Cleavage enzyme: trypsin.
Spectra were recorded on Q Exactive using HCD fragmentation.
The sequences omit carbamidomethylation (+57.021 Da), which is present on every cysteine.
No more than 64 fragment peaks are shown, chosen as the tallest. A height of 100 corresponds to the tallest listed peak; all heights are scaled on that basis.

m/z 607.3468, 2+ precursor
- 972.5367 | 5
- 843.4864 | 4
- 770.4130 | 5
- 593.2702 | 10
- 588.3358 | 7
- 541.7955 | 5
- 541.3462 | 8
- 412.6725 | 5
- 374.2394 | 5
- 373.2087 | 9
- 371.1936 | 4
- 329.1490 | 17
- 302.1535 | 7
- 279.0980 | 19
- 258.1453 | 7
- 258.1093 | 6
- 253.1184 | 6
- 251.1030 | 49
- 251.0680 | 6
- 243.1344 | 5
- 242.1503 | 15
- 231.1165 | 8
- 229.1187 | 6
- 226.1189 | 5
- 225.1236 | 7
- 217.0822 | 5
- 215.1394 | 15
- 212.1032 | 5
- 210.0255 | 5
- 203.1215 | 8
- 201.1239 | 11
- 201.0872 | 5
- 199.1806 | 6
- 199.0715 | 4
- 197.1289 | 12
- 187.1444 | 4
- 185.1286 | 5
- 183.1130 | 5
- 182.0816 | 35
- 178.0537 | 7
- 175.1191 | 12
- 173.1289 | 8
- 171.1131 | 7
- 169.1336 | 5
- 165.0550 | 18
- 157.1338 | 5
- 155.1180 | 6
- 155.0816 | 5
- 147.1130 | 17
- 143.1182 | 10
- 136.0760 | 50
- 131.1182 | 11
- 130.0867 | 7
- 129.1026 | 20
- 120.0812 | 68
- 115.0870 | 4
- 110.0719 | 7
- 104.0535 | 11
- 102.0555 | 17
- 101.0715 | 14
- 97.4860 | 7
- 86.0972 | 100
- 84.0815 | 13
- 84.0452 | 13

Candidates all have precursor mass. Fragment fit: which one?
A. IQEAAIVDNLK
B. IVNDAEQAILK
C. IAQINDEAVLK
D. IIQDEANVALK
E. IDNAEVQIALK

Answer: A (IQEAAIVDNLK). A count of matched b and y ions gives 7 for A, 1 for B, 2 for C, 1 for D and 2 for E.

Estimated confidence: 0.99
Ion assignments: 84.05 is imm E-H2O | 84.08 is imm K-NH3 | 86.10 is imm L/I | 101.07 is imm Q | 102.06 is imm E | 129.10 is y1-H2O | 130.09 is y1-NH3 | 147.11 is y1 | 225.12 is b2-NH3 | 242.15 is b2 | 371.19 is b3 | 374.24 is y3 | 541.80 is y10-H2O²⁺ | 588.34 is y5 | 843.49 is y8 | 972.54 is y9